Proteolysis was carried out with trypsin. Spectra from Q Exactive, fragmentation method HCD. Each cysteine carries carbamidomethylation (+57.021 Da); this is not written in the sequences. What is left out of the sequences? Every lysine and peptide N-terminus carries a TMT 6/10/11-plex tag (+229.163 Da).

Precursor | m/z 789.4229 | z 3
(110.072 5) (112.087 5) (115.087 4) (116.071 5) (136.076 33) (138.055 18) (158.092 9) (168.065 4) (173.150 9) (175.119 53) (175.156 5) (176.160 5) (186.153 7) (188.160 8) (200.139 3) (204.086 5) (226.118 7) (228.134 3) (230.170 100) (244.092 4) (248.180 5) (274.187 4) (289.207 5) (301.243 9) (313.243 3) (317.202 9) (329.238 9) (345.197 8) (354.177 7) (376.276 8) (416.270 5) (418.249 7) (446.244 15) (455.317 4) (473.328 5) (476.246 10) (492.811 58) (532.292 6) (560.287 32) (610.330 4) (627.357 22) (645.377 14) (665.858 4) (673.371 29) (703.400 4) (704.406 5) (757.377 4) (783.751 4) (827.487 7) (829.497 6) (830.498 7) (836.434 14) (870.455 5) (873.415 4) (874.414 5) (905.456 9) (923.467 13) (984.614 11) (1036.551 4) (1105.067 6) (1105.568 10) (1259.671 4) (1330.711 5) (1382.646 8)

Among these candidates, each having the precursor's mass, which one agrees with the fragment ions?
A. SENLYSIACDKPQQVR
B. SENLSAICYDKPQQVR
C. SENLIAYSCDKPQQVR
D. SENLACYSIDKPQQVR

Best fit: A

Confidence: secure
Ion assignments:
- 112.087: R-NH3 immonium
- 136.076: Y immonium
- 158.092: y1-NH3+
- 175.119: y1+
- 200.139: internal-NL-CO
- 226.118: internal-PQ
- 228.134: internal-NL
- 230.170: whole tag
- 244.092: internal-EN
- 274.187: y2+
- 289.207: a1+
- 317.202: b1+
- 354.177: internal-PQQ
- 418.249: a2+
- 446.244: b2+
- 455.317: internal-KP
- 492.811: y6++
- 532.292: a3+
- 560.287: b3+
- 610.330: y5-NH3+
- 627.357: y5+
- 645.377: a4+
- 665.858: y9++
- 673.371: b4+
- 783.751: prec-NH3+++
- 836.434: b5+
- 870.455: b11++
- 905.456: b6-H2O+
- 923.467: b6+
- 984.614: y6+
- 1036.551: b7+
- 1259.671: y8+
- 1330.711: y9+
- 1382.646: b10+